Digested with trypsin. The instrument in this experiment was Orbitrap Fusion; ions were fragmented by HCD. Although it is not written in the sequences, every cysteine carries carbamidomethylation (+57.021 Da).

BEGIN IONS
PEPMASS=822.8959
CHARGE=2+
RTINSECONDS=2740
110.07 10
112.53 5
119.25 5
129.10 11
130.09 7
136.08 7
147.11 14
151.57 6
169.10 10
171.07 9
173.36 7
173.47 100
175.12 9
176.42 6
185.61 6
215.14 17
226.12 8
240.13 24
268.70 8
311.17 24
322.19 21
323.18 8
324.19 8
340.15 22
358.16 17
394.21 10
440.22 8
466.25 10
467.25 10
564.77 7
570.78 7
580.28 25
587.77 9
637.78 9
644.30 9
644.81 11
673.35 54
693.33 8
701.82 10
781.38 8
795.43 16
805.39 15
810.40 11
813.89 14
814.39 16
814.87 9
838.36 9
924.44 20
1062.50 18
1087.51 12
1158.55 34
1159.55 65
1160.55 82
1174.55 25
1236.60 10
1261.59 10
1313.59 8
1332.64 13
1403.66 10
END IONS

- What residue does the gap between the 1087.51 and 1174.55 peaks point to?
  Gap: 87.04 | Match: serine (S) | Residue mass: 87.03

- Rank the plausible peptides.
  ELDLSYNHPGESGVK [99%]

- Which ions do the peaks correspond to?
  H immonium = 110.07, y1-H2O = 129.10, y1-NH3 = 130.09, Y immonium = 136.08, y1 = 147.11, a2 = 215.14, b3-H2O = 340.15, b3 = 358.16, y11^2 = 587.77, y12^2 = 644.30, y12^2+i = 644.81, y7 = 673.35, y13-NH3^2 = 693.33, y13^2 = 701.82, y8 = 810.40, precursor-H2O^2 = 813.89, precursor-NH3^2 = 814.39, y9 = 924.44, y10 = 1087.51, y11 = 1174.55

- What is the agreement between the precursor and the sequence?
  Calc. m/z 822.8968, error -1.1 ppm.